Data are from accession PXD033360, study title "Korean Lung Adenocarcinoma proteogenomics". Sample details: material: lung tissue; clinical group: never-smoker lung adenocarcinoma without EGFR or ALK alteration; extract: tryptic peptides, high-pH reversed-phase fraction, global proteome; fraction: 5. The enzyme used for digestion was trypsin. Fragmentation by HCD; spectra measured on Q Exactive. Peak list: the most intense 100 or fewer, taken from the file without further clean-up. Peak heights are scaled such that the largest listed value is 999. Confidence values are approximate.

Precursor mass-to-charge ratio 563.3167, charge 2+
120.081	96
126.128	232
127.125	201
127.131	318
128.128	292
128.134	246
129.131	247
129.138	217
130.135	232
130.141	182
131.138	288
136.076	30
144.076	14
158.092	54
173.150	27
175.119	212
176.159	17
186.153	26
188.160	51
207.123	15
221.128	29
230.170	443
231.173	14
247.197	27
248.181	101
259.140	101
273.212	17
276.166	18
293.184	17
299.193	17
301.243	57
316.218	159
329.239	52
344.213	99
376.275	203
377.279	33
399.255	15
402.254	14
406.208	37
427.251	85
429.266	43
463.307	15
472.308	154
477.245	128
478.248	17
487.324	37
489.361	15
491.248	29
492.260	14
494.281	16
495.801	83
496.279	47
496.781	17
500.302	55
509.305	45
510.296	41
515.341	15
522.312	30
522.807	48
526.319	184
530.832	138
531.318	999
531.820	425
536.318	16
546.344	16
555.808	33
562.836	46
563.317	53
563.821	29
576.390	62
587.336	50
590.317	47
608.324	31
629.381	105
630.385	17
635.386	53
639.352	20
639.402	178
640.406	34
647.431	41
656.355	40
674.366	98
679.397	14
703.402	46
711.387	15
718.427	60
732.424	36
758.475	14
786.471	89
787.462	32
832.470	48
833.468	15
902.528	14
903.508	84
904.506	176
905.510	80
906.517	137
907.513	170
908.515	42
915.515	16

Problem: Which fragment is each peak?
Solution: 175.119: y1 +R, 276.166: y2 +T, 536.318: y4 +LF, 635.386: y5 +V, 344.213: b1 +(+229.16)-N, 491.248: b2 +M(+15.99), 590.317: b3 +V, 703.402: b4 +L, 158.092: y1-NH3, 259.140: y2-NH3, 406.208: y3-NH3, 718.427: y6-CH4SO, 427.251: b2-CH4SO, 526.319: b3-CH4SO, 639.402: b4-CH4SO, 786.471: b5-CH4SO, 316.218: a1, 531.318: parent-CH4SO++, 563.317: parent++, 120.081: imm F, 230.170: whole tag, 126.128: reporter, 127.125: reporter, 127.131: reporter, 128.128: reporter, 128.134: reporter, 129.131: reporter, 129.138: reporter, 130.135: reporter, 130.141: reporter, 131.138: reporter, 231.173: whole tag M+1, 531.820: parent-CH4SO++ M+1, 563.821: parent++ M+1, 640.406: b4-CH4SO M+1

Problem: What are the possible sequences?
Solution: (+229.16)-NM(+15.99)VLFTR (99%)
Likely also present: (+229.16)-QAASSLQQASLK(+229.16) (3+, m/z 564.00): 376.275: y1, 429.266: b2, 489.361: y2, 500.302: b3, 576.390: y3, 587.336: b4, 647.431: y4, 674.366: b5, 915.515: b7